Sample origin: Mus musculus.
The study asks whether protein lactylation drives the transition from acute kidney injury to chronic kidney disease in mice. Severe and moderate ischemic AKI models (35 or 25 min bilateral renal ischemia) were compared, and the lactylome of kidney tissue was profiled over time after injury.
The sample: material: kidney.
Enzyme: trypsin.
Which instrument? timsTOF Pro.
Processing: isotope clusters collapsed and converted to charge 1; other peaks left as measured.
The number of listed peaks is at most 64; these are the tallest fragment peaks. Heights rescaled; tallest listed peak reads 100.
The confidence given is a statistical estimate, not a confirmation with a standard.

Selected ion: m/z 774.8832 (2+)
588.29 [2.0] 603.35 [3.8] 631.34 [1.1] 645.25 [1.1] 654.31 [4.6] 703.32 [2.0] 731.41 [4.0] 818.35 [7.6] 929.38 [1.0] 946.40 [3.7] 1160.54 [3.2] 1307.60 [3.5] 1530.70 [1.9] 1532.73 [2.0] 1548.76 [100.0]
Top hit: IQFK(hib)QDDGTGPEK (strong, 90%)
PTMs: hydroxyisobutyrylation on K4
Molecular formula: C67H105N17O25
Explained intensity: 25%
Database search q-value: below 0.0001
Annotated peaks:
588.29 [2.0][y6] 603.35 [3.8][b4] 631.34 [1.1][unknown] 645.25 [1.1][unknown] 654.31 [4.6][y11 2+] 703.32 [2.0][y7] 731.41 [4.0][b5] 818.35 [7.6][y8] 929.38 [1.0][y9-NH3] 946.40 [3.7][y9] 1160.54 [3.2][y10] 1307.60 [3.5][y11] 1530.70 [1.9][unknown] 1532.73 [2.0][unknown] 1548.76 [100.0][unknown]